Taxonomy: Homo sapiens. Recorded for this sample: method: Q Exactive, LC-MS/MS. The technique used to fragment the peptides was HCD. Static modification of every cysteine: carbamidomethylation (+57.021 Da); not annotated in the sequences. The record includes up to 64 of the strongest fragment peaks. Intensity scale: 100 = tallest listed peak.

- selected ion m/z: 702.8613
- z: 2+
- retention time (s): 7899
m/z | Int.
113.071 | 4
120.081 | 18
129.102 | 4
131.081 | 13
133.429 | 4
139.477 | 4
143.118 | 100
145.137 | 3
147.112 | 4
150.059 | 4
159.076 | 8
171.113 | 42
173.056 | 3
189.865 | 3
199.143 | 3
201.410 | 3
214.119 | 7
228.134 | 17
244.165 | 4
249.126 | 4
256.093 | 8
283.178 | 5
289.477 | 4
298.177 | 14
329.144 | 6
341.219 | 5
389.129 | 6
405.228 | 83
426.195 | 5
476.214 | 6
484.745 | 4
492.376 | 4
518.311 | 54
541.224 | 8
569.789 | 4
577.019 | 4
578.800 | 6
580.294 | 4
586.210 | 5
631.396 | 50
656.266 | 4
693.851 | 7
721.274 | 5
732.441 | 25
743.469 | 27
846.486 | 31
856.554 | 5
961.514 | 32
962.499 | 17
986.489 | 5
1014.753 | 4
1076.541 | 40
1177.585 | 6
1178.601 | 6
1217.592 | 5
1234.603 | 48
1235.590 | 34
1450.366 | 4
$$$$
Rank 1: GLGTDDNTLIRVM
Conf.: 0.99
Calculated mass: 1403.7079 Da; Error: +0.1 ppm; Matched intensity: 71%; Bonds covered: 11 of 12; Protein match: Annexin A4 (ANXA4, P09525); Position in protein: 260-272; Organism: Homo sapiens
Fragment matches:
| m/z | ion |
|---|---|
| 131.081 | int(GT-28) |
| 143.118 | a2 |
| 150.059 | y1 |
| 159.076 | int(GT) |
| 171.113 | b2 |
| 228.134 | b3 |
| 249.126 | y2 |
| 389.129 | int(GTDD) |
| 405.228 | y3 |
| 426.195 | b5-18 |
| 518.311 | y4 |
| 541.224 | b6-18 |
| 569.789 | b11-18^2 |
| 578.800 | b11^2 |
| 580.294 | y10-18^2 |
| 631.396 | y5 |
| 693.851 | prec-18^2 |
| 732.441 | y6 |
| 846.486 | y7 |
| 961.514 | y8 |
| 1076.541 | y9 |
| 1177.585 | y10 |
| 1217.592 | y11-17 |
| 1234.603 | y11 |